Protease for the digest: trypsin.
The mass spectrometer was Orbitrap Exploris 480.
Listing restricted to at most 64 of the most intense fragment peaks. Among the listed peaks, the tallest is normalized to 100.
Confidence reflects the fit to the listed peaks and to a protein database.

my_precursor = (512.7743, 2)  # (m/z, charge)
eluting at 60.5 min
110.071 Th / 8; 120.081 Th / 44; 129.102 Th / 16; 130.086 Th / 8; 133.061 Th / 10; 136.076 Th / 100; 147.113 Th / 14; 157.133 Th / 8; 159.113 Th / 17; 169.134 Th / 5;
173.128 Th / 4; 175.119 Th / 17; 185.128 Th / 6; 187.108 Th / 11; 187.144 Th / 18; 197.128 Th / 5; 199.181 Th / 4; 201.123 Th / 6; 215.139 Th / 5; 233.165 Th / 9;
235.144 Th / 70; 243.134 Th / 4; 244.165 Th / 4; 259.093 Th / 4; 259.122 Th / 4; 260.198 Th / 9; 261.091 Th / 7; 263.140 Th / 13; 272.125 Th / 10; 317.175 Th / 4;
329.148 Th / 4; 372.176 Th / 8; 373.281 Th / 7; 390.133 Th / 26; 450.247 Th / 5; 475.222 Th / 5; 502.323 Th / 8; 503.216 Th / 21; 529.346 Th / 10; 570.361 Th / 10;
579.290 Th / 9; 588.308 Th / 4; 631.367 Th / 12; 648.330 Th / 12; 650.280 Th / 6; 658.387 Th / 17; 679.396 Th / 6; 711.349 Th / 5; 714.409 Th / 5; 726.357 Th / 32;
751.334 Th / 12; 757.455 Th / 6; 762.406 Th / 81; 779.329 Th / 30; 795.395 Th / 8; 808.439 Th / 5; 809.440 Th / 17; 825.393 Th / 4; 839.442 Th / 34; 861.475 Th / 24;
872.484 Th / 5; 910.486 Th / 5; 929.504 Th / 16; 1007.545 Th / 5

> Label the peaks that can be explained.
129.102 is y1-H2O, 130.086 is y1-NH3, 136.076 is imm Y, 147.113 is y1, 235.144 is a2, 260.198 is y2, 263.140 is b2, 372.176 is internal-EEL, 373.281 is y3, 390.133 is internal-MEE, 502.323 is y4, 503.216 is internal-MEEL, 631.367 is y5, 762.406 is y6, 861.475 is y7

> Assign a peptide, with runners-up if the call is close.
YVMEELLK, probability 99%

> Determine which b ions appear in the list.
b2.

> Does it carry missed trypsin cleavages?
No, none.

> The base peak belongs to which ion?
The annotation at m/z 136.076 is imm Y, which stands for the immonium ion of tyrosine.

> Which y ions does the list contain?
y1, y2, y3, y4, y5, y6 and y7.